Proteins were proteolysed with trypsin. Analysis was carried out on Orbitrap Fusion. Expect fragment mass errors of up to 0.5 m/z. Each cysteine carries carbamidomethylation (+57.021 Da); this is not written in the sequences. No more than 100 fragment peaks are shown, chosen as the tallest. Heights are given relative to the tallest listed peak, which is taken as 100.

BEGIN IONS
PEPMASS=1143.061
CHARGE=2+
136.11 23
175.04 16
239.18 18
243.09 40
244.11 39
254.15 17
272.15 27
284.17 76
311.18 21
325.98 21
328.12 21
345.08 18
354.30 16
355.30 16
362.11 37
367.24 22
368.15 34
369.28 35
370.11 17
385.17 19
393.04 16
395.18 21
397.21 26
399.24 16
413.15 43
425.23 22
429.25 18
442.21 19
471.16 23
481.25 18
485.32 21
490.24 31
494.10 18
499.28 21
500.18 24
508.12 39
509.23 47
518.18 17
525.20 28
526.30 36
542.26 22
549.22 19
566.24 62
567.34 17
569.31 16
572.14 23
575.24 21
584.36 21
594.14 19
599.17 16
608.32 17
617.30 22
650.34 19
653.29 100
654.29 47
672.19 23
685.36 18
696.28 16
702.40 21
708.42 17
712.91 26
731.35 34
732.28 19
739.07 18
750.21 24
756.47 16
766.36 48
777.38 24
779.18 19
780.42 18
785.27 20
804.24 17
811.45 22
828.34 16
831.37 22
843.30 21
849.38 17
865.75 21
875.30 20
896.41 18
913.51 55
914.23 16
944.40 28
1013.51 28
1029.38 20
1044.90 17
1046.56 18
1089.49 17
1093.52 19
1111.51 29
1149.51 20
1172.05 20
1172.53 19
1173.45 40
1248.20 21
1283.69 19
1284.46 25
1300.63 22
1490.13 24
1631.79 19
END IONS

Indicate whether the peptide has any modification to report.
The answer is no.

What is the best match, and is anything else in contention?
LGLLEESDGAQCVFLSGFTNK (99%)

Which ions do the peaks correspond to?
653.29 → y6
284.17 → b3
566.24 → y5
913.51 → y8
766.36 → y7
509.23 → y4
654.29 → y6 M+1
243.09 → y2-H2O
362.11 → y3
526.30 → b5
369.28 → a4
397.21 → b4
1300.63 → y11
549.22 → y5-NH3
1172.53 → y10
896.41 → b9-H2O or y8-NH3
567.34 → y5 M+1

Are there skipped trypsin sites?
The peptide contains none.

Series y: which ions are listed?
y3, y4, y5, y6, y7, y8, y10 and y11.

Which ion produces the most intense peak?
At m/z 653.29: y6, corresponding to the last 6 residues (SGFTNK), charge 1+.

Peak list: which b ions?
b3, b4 and b5.